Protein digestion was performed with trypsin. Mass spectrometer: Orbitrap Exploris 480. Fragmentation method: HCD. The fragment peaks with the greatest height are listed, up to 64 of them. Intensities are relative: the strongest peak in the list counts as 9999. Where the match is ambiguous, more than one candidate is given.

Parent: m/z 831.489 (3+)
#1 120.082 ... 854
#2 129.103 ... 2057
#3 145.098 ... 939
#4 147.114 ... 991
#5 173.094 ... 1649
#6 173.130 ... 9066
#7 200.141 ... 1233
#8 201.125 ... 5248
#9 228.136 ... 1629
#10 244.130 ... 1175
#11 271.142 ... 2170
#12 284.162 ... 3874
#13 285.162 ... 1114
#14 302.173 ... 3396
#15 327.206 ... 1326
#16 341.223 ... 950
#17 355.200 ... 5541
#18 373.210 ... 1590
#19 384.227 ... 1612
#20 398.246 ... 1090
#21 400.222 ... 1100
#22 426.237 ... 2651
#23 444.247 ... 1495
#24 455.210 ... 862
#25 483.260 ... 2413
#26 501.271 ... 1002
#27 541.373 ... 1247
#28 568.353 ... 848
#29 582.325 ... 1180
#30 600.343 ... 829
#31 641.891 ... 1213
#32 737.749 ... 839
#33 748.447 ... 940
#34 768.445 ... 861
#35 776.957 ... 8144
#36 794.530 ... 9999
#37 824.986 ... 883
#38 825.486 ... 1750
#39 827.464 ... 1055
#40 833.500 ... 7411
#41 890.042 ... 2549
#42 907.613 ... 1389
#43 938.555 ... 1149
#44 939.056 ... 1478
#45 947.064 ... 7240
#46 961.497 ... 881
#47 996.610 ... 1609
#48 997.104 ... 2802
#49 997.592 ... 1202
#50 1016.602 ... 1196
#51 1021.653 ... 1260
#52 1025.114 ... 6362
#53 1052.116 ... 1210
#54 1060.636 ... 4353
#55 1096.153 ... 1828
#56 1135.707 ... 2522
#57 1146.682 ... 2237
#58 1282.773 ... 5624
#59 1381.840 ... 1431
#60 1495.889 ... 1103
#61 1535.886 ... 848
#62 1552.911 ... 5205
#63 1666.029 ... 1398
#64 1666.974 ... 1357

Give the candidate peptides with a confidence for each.
SLTAAGVNLLGNVFNNIPRPLLAK [secure, 99%]

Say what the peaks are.
| m/z | ion |
|---|---|
| 147.114 | y1 |
| 541.373 | y5 |
| 794.530 | y7 |
| 907.613 | y8 |
| 1021.653 | y9 |
| 1135.707 | y10 |
| 568.353 | y10²⁺ |
| 1282.773 | y11 |
| 641.891 | y11²⁺ |
| 1381.840 | y12 |
| 1495.889 | y13 |
| 748.447 | y13²⁺ |
| 1552.911 | y14 |
| 776.957 | y14²⁺ |
| 833.500 | y15²⁺ |
| 890.042 | y16²⁺ |
| 947.064 | y17²⁺ |
| 996.610 | y18²⁺ |
| 1025.114 | y19²⁺ |
| 1060.636 | y20²⁺ |
| 1096.153 | y21²⁺ |
| 1146.682 | y22²⁺ |
| 201.125 | b2 |
| 302.173 | b3 |
| 373.210 | b4 |
| 444.247 | b5 |
| 501.271 | b6 |
| 600.343 | b7 |
| 827.464 | b9 |
| 129.103 | y1-H2O |
| 200.141 | y2-H2O |
| 1535.886 | y14-NH3 |
| 768.445 | y14-NH3²⁺ |
| 824.986 | y15-NH3²⁺ |
| 938.555 | y17-NH3²⁺ |
| 1016.602 | y19-NH3²⁺ |
| 1052.116 | y20-NH3²⁺ |
| 284.162 | b3-H2O |
| 355.200 | b4-H2O |
| 426.237 | b5-H2O |
| 483.260 | b6-H2O |
| 582.325 | b7-H2O |
| 173.130 | a2 |
| 825.486 | precursor-H2O³⁺ |
| 145.098 | internal TA-CO |
| 173.094 | internal TA |
| 228.136 | internal NL |
| 244.130 | internal TAA |
| 271.142 | internal GVN |
| 327.206 | internal VNL |
| 341.223 | internal NLL |
| 384.227 | internal GVNL |
| 398.246 | internal NLLG |
| 120.082 | immonium F |
| 939.056 | y17-NH3²⁺ isotope |
| 997.104 | y18²⁺ isotope |

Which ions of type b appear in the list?
b2, b3, b4, b5, b6, b7 and b9.

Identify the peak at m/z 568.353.
m/z 568.353, ion y10²⁺, the last 10 residues (NNIPRPLLAK), charge 2+.

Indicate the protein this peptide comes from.
DRTGG domain-containing protein (SAMN02745219_01242, A0A1M6EMC6, Desulfofundulus thermosubterraneus), residues 154 to 177.

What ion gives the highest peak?
That peak, m/z 794.530, is y7: the last 7 residues (PRPLLAK), charge 1+.